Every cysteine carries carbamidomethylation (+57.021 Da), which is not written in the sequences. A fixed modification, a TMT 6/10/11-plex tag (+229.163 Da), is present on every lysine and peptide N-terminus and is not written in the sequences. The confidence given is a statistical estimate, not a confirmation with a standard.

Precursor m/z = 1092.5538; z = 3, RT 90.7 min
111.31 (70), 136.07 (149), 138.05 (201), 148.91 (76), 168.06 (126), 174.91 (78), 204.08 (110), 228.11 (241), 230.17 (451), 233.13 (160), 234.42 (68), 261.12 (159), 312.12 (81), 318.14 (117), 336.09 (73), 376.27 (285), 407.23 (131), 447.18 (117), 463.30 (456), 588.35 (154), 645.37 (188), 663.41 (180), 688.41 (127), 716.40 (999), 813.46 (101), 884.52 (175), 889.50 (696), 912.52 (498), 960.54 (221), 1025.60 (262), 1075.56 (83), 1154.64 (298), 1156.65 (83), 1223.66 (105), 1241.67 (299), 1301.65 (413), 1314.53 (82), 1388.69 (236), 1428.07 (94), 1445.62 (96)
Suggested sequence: SLGTGAPVIESPYGESISPEDAPESISK
Confidence: 0.99
Molecular formula: C138[13C]8H233N31[15N]2O51
Mass error: -14.2 ppm
Stretches of unproven order: S1-T4, P12-I17, P19-E20, P23-E24, S25-I26
Marked peaks:
136.07	imm(Y)
230.17	cleaved tag
233.13	int PY-CO
261.12	int PY
318.14	int PYG
376.27	y1
447.18	int PYGE
463.30	y2
588.35	b4
645.37	b5
663.41	y4
688.41	a6
716.40	b6
813.46	b7
884.52	a8
889.50	y6
912.52	b8
960.54	y7
1025.60	b9
1075.56	y8
1154.64	b10
1223.66	b11-H2O
1241.67	b11
1301.65	y10
1388.69	y11

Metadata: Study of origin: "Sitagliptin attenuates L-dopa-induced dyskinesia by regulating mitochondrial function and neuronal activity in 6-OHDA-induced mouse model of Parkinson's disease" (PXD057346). The biological material was derived from Mus musculus. Recorded for this sample: run type: fraction series; material: striatum; mixed conditions: vehicle + L-dopa and sitagliptin + L-dopa; fraction: fraction 11. Cleavage enzyme: trypsin. For these measurements the instrument was Orbitrap Exploris 240 and fragmentation was done by HCD.